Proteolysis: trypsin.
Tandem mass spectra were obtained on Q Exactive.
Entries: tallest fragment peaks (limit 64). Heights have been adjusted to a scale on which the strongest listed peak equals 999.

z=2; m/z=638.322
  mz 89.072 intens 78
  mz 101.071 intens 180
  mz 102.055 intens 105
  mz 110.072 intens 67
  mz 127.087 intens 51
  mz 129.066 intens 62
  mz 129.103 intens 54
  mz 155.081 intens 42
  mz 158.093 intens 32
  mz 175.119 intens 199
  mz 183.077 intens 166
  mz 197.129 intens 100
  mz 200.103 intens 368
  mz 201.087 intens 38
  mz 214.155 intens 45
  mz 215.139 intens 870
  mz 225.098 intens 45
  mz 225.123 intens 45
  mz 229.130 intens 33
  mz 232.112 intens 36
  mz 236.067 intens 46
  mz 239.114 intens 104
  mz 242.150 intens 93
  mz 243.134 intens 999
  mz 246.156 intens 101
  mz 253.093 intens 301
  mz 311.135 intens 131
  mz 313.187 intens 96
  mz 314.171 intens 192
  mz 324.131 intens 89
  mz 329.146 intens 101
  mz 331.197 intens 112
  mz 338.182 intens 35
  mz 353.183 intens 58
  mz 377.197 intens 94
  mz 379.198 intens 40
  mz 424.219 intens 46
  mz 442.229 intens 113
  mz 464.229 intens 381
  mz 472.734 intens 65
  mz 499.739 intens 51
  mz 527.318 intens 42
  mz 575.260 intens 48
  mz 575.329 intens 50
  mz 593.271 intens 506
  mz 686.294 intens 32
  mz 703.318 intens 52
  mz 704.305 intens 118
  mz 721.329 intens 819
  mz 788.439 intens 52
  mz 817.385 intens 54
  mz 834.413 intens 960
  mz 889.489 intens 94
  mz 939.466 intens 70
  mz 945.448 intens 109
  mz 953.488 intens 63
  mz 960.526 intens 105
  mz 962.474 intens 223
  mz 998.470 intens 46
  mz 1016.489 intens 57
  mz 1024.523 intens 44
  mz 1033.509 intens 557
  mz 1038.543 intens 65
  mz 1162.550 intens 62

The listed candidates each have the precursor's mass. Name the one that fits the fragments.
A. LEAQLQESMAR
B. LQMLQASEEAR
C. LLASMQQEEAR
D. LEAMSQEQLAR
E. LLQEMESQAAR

A, peptide LEAQLQESMAR.

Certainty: very strong, 99%
Interpreted peaks: 101.071 -> imm. Q, 102.055 -> imm. E, 158.093 -> y1-17, 175.119 -> y1, 183.077 -> int. EA-18, 200.103 -> int. AQ, 201.087 -> int. EA, 214.155 -> int. QL-28, 215.139 -> a2, 225.123 -> b2-18, 229.130 -> y2-17, 242.150 -> int. QL, 243.134 -> b2, 246.156 -> y2, 311.135 -> int. EAQ-18, 313.187 -> int. AQL, 314.171 -> b3, 329.146 -> int. EAQ, 377.197 -> y3, 424.219 -> b4-18, 442.229 -> b4, 464.229 -> y4, 472.734 -> y8-18(2+), 575.260 -> y5-18, 593.271 -> y5, 703.318 -> y6-18, 704.305 -> y6-17, 721.329 -> y6, 817.385 -> y7-17, 834.413 -> y7, 945.448 -> y8-17, 962.474 -> y8, 1016.489 -> y9-17, 1033.509 -> y9, 1162.550 -> y10